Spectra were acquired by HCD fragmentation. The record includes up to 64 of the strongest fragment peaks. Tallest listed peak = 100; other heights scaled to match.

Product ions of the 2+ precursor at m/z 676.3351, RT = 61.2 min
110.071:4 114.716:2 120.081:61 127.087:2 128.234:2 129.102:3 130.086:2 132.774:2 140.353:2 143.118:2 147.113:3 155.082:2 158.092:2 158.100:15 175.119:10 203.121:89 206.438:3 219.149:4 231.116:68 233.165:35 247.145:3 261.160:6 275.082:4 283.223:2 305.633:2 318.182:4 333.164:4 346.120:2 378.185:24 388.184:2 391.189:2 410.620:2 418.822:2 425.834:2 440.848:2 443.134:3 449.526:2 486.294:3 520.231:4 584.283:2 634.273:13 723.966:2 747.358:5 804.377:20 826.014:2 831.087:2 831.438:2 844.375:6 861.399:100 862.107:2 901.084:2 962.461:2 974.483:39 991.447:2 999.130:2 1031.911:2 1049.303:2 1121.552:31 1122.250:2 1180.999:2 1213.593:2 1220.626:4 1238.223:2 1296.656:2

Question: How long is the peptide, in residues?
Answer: The peptide is 12 residues long.

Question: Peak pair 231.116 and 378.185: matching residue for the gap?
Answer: The peaks are 147.069 apart, matching phenylalanine (F) with residue mass 147.068.

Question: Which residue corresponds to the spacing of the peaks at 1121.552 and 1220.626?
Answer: Subtraction gives 99.074, which matches the residue mass of valine (V) (99.068).

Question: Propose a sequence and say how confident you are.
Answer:
1. MVFIGGINC[Carbamidomethyl]ANR 0.99

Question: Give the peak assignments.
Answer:
861.399,y8
203.121,a2
231.116,b2
120.081,imm F
974.483,y9
233.165,int FI-CO
1121.552,y10
378.185,b3
804.377,y7
634.273,y5
175.119,y1
261.160,int FI
844.375,y8-NH3
747.358,y6
219.149,int VF-CO
1220.626,y11
275.082,int NC[Carbamidomethyl]
318.182,int FIG
520.231,y4
247.145,int VF
346.120,int NC[Carbamidomethyl]A
158.092,y1-NH3

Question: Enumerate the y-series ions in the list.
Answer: y1, y4, y5, y6, y7, y8, y9, y10 and y11.